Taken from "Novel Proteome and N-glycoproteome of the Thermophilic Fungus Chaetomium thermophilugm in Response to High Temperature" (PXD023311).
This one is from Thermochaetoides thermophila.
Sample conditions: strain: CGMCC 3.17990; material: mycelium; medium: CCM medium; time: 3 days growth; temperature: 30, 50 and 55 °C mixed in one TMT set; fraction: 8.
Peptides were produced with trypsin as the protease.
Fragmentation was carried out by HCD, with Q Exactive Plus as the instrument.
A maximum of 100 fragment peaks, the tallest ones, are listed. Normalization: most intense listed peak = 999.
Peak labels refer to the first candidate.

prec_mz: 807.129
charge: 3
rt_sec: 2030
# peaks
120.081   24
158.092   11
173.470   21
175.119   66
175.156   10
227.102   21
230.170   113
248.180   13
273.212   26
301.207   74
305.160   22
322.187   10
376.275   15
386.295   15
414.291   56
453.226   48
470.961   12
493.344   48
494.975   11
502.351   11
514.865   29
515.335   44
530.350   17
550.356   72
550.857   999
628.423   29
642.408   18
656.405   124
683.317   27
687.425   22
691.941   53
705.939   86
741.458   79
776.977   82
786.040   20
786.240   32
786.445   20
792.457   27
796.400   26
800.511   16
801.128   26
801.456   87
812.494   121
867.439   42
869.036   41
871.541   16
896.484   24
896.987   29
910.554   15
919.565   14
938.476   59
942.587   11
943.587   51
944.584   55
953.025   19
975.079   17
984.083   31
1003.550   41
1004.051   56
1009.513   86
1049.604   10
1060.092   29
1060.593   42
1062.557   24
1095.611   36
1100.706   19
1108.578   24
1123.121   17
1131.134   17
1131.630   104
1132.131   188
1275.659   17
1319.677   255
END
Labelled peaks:
- y1, 175.119
- y2, 322.187
- y3, 453.226
- y5, 683.317
- y6, 796.400
- y7, 867.439
- y8, 938.476
- y9, 1009.513
- y10, 1108.578
- y12, 1319.677
- y14^2+, 896.484
- y15^2+, 953.025
- y16^2+, 1003.550
- y17^2+, 1060.092
- b1, 301.207
- b2, 414.291
- b3, 515.335
- b4, 628.423
- b5^2+, 493.344
- b6, 1100.706
- b6^2+, 550.857
- b8^2+, 656.405
- b9^2+, 705.939
- b10^2+, 741.458
- b11^2+, 776.977
- b12^2+, 812.494
- b13^2+, 869.036
- b14^2+, 919.565
- b15^2+, 984.083
- b16^2+, 1049.604
- y1-NH3, 158.092
- y2-NH3, 305.160
- b14-H2O^2+, 910.554
- b15-H2O^2+, 975.079
- a1, 273.212
- a2, 386.295
- prec-H2O^3+, 801.128
- prec-NH3^3+, 801.456
- int. TIK[TMT6plex]D, 687.425
- imm F, 120.081
- intact tag, 230.170
- y14^2+ M+1, 896.987
- y16^2+ M+1, 1004.051
- y17^2+ M+1, 1060.593
Proposed sequence: [TMT6plex]-AITIK[TMT6plex]DPNVAAAITEMFR, 0.99
Elemental formula: C103[13C]8H185N25[15N]2O30S; Monoisotopic mass: 2418.3710 Da; Share of listed intensity explained: 77%; Bond coverage: 16 of 17; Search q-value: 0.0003; Observed mass: 2418.365 Da; Order not fixed by the main ion series: P7-N8